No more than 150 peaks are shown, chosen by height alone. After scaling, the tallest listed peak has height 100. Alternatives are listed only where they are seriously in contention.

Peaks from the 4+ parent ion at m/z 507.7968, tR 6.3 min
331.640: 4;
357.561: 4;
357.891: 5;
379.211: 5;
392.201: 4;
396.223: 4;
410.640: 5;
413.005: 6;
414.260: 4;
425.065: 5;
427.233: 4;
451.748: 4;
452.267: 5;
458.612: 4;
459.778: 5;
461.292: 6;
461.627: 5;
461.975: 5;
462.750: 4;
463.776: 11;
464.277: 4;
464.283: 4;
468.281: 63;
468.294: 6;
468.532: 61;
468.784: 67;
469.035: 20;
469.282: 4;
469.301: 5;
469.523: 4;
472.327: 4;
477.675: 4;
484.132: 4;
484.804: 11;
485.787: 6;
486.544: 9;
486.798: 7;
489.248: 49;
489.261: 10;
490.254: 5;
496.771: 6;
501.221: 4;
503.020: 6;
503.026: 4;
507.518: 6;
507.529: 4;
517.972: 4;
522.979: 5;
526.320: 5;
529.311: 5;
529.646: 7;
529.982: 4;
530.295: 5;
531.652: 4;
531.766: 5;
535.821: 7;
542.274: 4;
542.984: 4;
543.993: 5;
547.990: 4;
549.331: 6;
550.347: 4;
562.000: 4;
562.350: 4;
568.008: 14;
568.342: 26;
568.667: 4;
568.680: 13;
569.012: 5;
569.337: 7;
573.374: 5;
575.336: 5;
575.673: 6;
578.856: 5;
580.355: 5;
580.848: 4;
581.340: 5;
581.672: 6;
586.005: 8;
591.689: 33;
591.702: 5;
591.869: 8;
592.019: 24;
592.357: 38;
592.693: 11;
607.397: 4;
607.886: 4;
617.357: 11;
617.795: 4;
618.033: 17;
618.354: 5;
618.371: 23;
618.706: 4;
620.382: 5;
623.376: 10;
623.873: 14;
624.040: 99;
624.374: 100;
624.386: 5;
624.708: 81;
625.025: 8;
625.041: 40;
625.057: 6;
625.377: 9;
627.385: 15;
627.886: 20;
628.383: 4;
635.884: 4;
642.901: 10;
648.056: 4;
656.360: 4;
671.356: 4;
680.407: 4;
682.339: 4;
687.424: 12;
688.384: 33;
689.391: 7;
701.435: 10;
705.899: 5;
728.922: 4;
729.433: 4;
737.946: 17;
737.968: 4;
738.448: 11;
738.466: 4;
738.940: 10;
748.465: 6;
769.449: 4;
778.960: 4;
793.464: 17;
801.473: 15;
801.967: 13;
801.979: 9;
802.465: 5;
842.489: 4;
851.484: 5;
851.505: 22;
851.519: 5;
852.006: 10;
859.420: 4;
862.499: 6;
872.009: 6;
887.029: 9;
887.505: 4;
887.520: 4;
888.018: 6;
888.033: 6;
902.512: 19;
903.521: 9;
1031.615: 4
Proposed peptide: SAPAVQTKSKKTLAKPNMK (0.99)
PTMs: none
Formula: C88H158N26O26S
Error: +1.0 ppm
Matched intensity: 60%
Bond coverage: 12 of 18
Protein match: Trifunctional enzyme subunit beta, mitochondrial (Hadhb, Q99JY0)
Residues: 35-53
Measured neutral mass: 2027.158 Da
Labelled peaks: [(392.201, "y3"), (396.223, "int PAVQ"), (427.233, "b9-NH3 2+"), (458.612, "y12 3+"), (468.281, "y17 4+"), (468.532, "y17 4+ iso1"), (468.784, "y17 4+ iso2"), (469.035, "y17 4+ iso3"), (472.327, "int KSKK"), (489.248, "y4"), (490.254, "y4 iso1"), (568.008, "y15 3+"), (568.342, "y15 3+ iso1"), (568.680, "y15 3+ iso2"), (569.012, "y15 3+ iso3"), (591.689, "y16 3+"), (592.019, "y16 3+ iso1"), (592.357, "y16 3+ iso2"), (592.693, "y16 3+ iso3"), (617.357, "y5"), (623.376, "y11 2+"), (623.873, "y11 2+ iso1"), (624.040, "y17 3+"), (624.374, "y17 3+ iso1"), (624.708, "y17 3+ iso2"), (625.041, "y17 3+ iso3"), (671.356, "y6-NH3"), (687.424, "y12 2+"), (688.384, "y6"), (689.391, "y6 iso1"), (729.433, "y13-NH3 2+"), (737.946, "y13 2+"), (738.448, "y13 2+ iso1"), (793.464, "y14-NH3 2+"), (801.473, "y7"), (851.505, "y15 2+"), (852.006, "y15 2+ iso1"), (887.029, "y16 2+"), (902.512, "y8"), (903.521, "y8 iso1")]

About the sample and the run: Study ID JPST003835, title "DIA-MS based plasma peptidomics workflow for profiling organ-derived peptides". The sample was obtained from Mus musculus. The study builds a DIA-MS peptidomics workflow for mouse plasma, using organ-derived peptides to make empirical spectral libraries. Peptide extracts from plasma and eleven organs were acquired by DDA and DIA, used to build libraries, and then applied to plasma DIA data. Conditions of this sample: material: liver; extract: endogenous peptide extract. Proteolytic digestion was not part of the sample preparation. Instrument of acquisition: timsTOF HT.